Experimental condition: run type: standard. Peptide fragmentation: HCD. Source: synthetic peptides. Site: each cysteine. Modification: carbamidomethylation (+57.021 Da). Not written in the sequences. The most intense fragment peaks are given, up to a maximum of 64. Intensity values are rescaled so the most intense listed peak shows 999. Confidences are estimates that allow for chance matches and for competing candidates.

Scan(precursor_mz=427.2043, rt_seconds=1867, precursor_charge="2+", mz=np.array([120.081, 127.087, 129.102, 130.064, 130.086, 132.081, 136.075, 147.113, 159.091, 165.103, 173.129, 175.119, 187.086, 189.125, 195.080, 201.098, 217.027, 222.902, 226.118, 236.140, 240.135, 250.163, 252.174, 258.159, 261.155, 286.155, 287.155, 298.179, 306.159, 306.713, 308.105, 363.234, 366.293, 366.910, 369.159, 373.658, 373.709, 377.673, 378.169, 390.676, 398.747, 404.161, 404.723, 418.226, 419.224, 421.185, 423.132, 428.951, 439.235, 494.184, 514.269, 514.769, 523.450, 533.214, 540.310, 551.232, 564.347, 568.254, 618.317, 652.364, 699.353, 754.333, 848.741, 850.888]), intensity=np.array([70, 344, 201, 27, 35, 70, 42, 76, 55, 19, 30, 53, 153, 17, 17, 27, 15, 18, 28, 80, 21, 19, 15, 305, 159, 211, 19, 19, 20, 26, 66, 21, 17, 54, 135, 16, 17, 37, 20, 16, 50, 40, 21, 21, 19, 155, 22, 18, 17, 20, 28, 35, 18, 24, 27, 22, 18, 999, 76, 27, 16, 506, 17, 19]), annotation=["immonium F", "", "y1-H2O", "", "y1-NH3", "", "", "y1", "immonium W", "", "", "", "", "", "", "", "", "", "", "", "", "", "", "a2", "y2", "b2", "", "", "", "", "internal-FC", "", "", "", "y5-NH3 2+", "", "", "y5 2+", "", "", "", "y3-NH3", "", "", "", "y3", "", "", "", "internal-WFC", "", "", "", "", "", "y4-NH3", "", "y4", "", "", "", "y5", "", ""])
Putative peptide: VWFCNK
Match probability: 99%
Mods: only the fixed ones | Chemical formula: C40H56N10O9S | Calculated monoisotopic mass: 852.3952 Da | Explained intensity: 64% | Cleavages seen: 5 of 5 | Neutral mass: 852.394 Da | Order taken from the database: none